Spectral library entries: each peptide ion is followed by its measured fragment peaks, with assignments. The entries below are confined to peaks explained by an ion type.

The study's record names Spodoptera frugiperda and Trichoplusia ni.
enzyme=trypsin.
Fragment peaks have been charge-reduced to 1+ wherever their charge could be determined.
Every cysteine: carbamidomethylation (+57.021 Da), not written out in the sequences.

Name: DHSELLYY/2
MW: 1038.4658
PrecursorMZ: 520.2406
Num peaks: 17
110.071 12 imm(H)
136.076 100 imm(Y)
182.081 24 y1
225.098 5 a2
253.093 19 b2
322.113 4 b3-H2O
330.165 2 int. SEL
340.124 5 b3
345.144 5 y2
451.156 7 b4-H2O
469.167 17 b4
554.256 6 a5
564.239 5 b5-H2O
582.250 22 b5
667.338 2 a6
677.323 3 b6-H2O
695.334 8 b6
Posterior probability: 99%